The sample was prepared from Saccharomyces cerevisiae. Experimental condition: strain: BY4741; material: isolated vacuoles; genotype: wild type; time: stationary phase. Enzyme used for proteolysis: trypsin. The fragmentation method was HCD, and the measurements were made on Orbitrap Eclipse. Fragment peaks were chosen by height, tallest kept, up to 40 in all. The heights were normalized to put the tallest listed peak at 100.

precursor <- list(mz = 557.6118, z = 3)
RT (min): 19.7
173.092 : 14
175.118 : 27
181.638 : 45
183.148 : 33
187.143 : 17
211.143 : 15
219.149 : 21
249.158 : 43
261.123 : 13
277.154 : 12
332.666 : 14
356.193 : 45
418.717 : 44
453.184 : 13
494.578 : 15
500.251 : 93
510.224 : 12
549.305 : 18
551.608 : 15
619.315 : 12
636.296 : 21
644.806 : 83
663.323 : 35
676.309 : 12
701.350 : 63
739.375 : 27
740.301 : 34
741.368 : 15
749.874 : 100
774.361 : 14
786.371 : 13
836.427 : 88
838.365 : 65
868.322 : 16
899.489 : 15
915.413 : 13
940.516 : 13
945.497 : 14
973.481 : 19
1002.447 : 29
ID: ATPLNSNHPSYNSIR (very high)
Modifications: none; Monoisotopic mass: 1669.8172 Da; Precursor error: -2.2 ppm; Bond coverage: 7 of 14; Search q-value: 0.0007; Protein: Low affinity vacuolar monovalent cation/H(+) antiporter (VNX1, P42839); Protein positions: 364-378; Peptide ends: one end was not made by the enzyme
Marked peaks: 173.09 b2, 175.12 y1, 183.15 int PL-CO, 211.14 int PL, 418.72 y7++, 453.18 int NSNH, 500.25 y13+++, 551.61 precursor-H2O+++, 636.30 y11-NH3++, 644.81 y11++, 663.32 int PLNSNH, 701.35 y12++, 739.38 y6, 749.87 y13++, 836.43 y7, 973.48 y8